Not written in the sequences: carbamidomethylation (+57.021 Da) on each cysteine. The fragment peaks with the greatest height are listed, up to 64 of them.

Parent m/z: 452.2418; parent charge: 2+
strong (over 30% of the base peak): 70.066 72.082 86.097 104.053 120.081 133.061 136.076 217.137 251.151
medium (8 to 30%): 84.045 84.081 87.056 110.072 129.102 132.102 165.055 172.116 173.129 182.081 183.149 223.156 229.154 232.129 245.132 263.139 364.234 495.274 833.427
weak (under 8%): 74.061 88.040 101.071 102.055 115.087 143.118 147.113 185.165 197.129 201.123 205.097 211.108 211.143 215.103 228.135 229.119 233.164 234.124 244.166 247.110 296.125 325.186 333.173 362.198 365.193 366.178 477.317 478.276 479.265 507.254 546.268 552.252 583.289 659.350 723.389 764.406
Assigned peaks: 182.081 [y1], 296.125 [y2], 546.268 [y4], 659.350 [y5], 245.132 [b2], 495.274 [b4], 217.137 [a2], 364.234 [internal LLH], 365.193 [internal HIN], 477.317 [internal LLHI], 478.276 [internal LHIN], 86.097 [L/I immonium], 87.056 [N immonium], 104.053 [M immonium], 110.072 [H immonium], 136.076 [Y immonium]
Interpretation: MLLHINY (likely, 65%)
Observed mass: 902.469 Da

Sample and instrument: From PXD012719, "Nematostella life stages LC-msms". Sample organism: Nematostella vectensis. Digestion enzyme: trypsin. Spectrometer: Q Exactive. Fragment peaks have been charge-reduced to 1+ wherever their charge could be determined.